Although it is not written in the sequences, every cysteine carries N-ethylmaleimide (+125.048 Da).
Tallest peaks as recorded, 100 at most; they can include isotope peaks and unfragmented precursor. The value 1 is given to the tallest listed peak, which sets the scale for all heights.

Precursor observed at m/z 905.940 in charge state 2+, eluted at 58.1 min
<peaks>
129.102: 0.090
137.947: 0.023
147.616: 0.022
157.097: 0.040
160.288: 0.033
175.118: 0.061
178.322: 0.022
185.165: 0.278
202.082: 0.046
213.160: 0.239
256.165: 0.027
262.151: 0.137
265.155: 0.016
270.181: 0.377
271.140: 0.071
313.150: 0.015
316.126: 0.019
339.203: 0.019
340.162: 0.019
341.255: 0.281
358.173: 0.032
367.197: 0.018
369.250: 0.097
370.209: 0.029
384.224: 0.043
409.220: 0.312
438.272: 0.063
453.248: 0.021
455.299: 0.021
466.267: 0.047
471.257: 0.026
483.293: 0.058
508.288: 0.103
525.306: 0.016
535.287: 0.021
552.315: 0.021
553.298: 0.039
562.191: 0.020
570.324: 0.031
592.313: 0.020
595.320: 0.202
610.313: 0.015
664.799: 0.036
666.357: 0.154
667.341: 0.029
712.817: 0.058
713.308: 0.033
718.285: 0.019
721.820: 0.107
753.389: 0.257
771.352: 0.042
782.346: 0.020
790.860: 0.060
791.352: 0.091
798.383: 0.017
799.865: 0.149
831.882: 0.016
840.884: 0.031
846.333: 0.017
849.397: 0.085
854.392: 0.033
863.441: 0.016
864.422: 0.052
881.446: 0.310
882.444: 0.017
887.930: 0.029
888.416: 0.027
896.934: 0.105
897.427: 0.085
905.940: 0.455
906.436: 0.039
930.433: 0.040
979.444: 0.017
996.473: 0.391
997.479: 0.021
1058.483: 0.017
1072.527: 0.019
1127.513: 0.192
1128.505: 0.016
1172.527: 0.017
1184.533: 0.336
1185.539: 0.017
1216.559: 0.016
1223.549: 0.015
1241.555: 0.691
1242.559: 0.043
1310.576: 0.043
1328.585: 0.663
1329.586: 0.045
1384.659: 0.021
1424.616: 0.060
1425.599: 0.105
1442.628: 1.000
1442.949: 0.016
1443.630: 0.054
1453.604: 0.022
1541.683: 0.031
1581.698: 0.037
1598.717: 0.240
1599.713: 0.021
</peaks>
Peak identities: 129.102 -> int. VG-CO, 157.097 -> int. VG, 175.118 -> y1, 185.165 -> a2, 202.082 -> int. NS, 213.160 -> b2, 256.165 -> int. VGV, 262.151 -> y2, 270.181 -> b3, 271.140 -> int. GVN, 316.126 -> int. NSGG, 341.255 -> a4, 358.173 -> int. GVNS, 369.250 -> b4, 370.209 -> int. VGVN, 409.220 -> y3, 455.299 -> a5, 466.267 -> b5-NH3, 483.293 -> b5, 508.288 -> y4, 552.315 -> b6-H2O, 553.298 -> b6-NH3, 570.324 -> b6, 595.320 -> y5, 610.313 -> b7-NH3, 664.799 -> y13++, 666.357 -> y6, 667.341 -> b8-NH3, 712.817 -> y14-H2O++, 713.308 -> y14-NH3++, 721.820 -> y14++, 753.389 -> y7, 771.352 -> y15++, 790.860 -> y16-H2O++, 791.352 -> y16-NH3++, 798.383 -> b9-NH3, 799.865 -> y16++, 840.884 -> y17-NH3++, 849.397 -> y17++, 863.441 -> y8-H2O, 864.422 -> y8-NH3, 881.446 -> y8, 882.444 -> y8 isotope, 896.934 -> precursor-H2O++, 905.940 -> precursor++, 906.436 -> precursor++ isotope, 930.433 -> b10, 979.444 -> y9-NH3, 996.473 -> y9, 997.479 -> y9 isotope, 1058.483 -> b11, 1127.513 -> y10, 1184.533 -> y11, 1185.539 -> y11 isotope, 1216.559 -> b13, 1223.549 -> y12-H2O, 1241.555 -> y12, 1242.559 -> y12 isotope, 1310.576 -> y13-H2O, 1328.585 -> y13, 1329.586 -> y13 isotope, 1384.659 -> b15-H2O, 1424.616 -> y14-H2O, 1425.599 -> y14-NH3, 1442.628 -> y14, 1443.630 -> y14 isotope, 1541.683 -> y15, 1581.698 -> y16-NH3, 1598.717 -> y16, 1599.713 -> y16 isotope
ID: LVGVNSGGMDQSASVFSR
How sure: 0.99
Competing matches: -
Modifications: none
Formula: C75H123N23O27S
Calculated monoisotopic mass: 1809.8679 Da
Cleavages seen: 17 of 17
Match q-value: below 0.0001
Neutral mass: 1809.865 Da
Residues the ladder does not order: none

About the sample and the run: The study's record names Yarrowia lipolytica and Rhodotorula toruloides. Conditions of this sample: strain: IFO0880; material: cells; method: label-free data-dependent acquisition, Orbitrap Fusion Lumos. The protease here was trypsin. Fragmented by HCD.